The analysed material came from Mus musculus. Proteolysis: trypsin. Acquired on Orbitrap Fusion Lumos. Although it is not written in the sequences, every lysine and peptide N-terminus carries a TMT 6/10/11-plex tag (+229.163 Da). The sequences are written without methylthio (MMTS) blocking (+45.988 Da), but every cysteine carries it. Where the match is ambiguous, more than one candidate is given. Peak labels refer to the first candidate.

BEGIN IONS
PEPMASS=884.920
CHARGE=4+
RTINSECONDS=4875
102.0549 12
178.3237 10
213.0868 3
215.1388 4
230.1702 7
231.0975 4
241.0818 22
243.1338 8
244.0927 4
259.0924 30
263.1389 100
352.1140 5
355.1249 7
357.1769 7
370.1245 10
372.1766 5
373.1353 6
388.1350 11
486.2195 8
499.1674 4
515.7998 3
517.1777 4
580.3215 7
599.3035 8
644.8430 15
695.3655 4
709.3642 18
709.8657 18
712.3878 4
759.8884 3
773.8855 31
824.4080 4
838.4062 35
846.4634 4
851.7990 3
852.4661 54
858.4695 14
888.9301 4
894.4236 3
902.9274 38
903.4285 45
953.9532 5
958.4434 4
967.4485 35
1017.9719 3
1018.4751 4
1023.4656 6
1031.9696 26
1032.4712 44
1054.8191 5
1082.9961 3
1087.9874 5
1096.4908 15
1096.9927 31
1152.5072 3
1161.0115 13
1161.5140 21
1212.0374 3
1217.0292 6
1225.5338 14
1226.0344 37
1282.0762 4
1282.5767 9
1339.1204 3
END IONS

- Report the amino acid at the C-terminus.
  It is phenylalanine (F).

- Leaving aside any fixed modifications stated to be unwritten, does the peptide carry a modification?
  No, nothing to report.

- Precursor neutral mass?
  The neutral mass is 3535.651 Da, from (m/z − 1.00728) × 4.

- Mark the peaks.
  102.05 (immonium E), 215.14 (internal-EI-CO), 230.17 (whole tag), 231.10 (internal-EE-CO), 241.08 (internal-EE-H2O), 243.13 (internal-EI), 244.09 (internal-EN), 259.09 (internal-EE), 263.14 (y2), 355.12 (internal-EEN-H2O), 357.18 (internal-ENL), 370.12 (internal-EEE-H2O), 372.18 (internal-EEI), 373.14 (internal-EEN), 388.14 (internal-EEE), 486.22 (internal-LEEN), 515.80 (b5++), 517.18 (internal-EEEE), 580.32 (b6++), 644.84 (b7++), 709.36 (b8++), 709.87 (b8++ isotope), 773.89 (b9++), 838.41 (b10++), 902.93 (b11++), 903.43 (b11++ isotope), 958.44 (b12-H2O++), 967.45 (b12++), 1023.47 (b13-NH3++), 1031.97 (b13++), 1032.47 (b13++ isotope), 1087.99 (b14-NH3++), 1096.49 (b14++), 1096.99 (b14++ isotope), 1152.51 (b15-NH3++), 1161.01 (b15++), 1161.51 (b15++ isotope), 1217.03 (b16-NH3++), 1225.53 (b16++), 1226.03 (b16++ isotope), 1282.08 (b17++), 1282.58 (b17++ isotope)

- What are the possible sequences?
  KQGEEEEEEEEEEEEEILEENLLPF
Estimated probability: 99%

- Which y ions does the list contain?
  y2.

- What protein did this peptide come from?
  Histidine-rich calcium-binding protein (Hrc, Q9WVE4), residues 599 to 623.